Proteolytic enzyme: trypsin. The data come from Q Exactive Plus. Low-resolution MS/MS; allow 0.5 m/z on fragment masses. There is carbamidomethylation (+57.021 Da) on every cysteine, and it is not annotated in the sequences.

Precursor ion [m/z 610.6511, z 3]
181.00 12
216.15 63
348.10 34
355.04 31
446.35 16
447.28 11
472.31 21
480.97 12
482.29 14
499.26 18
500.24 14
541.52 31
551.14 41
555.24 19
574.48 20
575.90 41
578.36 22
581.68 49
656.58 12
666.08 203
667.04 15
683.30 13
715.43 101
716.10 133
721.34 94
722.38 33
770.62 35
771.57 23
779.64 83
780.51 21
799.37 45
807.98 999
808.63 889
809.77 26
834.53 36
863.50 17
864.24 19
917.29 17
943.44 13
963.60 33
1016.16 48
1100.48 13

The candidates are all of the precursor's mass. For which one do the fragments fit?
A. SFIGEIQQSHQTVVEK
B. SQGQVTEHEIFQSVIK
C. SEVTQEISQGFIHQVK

Option B. Compare the matched b and y ions: 1 for A, 15 for B and 2 for C.

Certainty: 99%
Annotation: 216.15: b2, 472.31: a5, 551.14: y9++, 574.48: y5, 581.68: y15+++, 666.08: y11++, 715.43: y12++, 721.34: y6, 722.38: y6 iso1, 770.62: y13-H2O++, 779.64: y13++, 807.98: y14++, 834.53: y7, 963.60: y8